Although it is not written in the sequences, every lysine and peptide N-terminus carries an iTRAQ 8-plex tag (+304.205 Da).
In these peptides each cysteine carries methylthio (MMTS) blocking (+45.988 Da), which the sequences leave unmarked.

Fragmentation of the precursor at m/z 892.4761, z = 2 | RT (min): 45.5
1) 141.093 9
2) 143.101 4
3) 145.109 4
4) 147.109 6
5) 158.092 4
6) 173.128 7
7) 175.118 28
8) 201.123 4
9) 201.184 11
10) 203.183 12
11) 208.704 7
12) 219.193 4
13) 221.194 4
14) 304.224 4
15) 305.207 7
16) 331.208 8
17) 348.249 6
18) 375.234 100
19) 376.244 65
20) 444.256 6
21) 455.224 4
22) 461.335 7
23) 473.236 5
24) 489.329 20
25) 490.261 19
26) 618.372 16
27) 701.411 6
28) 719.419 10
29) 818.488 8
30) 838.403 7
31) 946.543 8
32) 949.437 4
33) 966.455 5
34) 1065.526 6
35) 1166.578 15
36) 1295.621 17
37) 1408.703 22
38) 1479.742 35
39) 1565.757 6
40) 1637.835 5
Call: AIETVQSNFN[+0.9840]TVR [secure, 99%]
Modifications: deamidation on N10
Formula: C70[13C]7H126N21[15N]O26
Calculated mass: 1782.9419 Da
Error: -2.4 ppm
Share of listed intensity explained: 74%
Backbone bonds with an ion: 9 of 12
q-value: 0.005
Stretches of unproven order: S7-F9, T11-V12
Peak labels:
175.118,y1
375.234,y3
490.261,y4
838.403,y7
966.455,y8
1065.526,y9
1166.578,y10
1295.621,y11
1408.703,y12
376.244,b1
489.329,b2
618.372,b3
719.419,b4
818.488,b5
946.543,b6
158.092,y1-NH3
473.236,y4-NH3
949.437,y8-NH3
701.411,b4-H2O
348.249,a1
461.335,a2
173.128,int(TV-CO)
201.123,int(TV)

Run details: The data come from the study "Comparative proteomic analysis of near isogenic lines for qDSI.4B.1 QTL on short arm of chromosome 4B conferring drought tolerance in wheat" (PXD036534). Derived from Triticum aestivum. Sample conditions: strain: near-isogenic line pair qDSI.4B.1-8; material: flag leaf; time: 7 days after anthesis; fraction: 8. The peptides result from digestion with trypsin. Which instrument? Q Exactive HF.